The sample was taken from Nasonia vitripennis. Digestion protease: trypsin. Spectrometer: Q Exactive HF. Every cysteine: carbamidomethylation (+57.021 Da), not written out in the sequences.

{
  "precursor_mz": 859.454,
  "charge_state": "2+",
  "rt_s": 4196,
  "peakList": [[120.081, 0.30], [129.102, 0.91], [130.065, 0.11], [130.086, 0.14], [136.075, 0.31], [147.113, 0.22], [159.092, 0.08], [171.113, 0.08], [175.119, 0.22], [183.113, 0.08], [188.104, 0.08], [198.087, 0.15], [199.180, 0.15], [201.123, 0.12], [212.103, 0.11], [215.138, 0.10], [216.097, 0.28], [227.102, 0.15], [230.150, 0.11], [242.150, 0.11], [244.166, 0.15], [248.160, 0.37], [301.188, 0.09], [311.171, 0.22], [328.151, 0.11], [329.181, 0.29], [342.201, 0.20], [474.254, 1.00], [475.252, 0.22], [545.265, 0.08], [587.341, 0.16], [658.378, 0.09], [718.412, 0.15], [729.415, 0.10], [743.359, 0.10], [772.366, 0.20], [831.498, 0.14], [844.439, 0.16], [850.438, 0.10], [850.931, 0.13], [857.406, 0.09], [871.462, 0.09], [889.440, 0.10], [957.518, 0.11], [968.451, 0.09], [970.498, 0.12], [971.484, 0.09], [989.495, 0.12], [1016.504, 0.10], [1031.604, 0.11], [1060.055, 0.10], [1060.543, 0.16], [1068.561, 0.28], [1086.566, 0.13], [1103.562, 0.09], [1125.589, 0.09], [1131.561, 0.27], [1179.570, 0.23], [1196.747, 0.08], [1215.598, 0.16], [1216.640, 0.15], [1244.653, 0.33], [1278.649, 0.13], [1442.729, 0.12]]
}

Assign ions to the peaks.
147.113: y1+ +K, 248.160: y2+ +T, 474.254: y4+ +PE, 587.341: y5+ +L, 658.378: y6+ +A, 729.415: y7+ +A, 844.439: y8+ +D, 957.518: y9+ +L, 1086.566: y10+ +E, 1215.598: y11+ +E, 1442.729: y13+ +NL, 989.495: b8+, 1060.543: b9+ +A, 1131.561: b10+ +A, 1244.653: b11+ +L, 129.102: y1-H2O+, 130.086: y1-NH3+, 230.150: y2-H2O+, 1068.561: y10-H2O+, 743.359: b6-H2O+, 971.484: b8-H2O+, 850.438: parent-H2O++, 850.931: parent-NH3++, 227.102: int PE, 328.151: int PET, 120.081: imm F

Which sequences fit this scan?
{"KFNLEELDAALPETK": "99%"}
Likely co-fragmented peptide: NTIIPDDKTSVNTFSIISDKLQK, 3+, precursor 859.80. Ions: 216.097: b2+, 329.181: b3+, 718.412: y6+, 831.498: y7+, 1031.604: y9+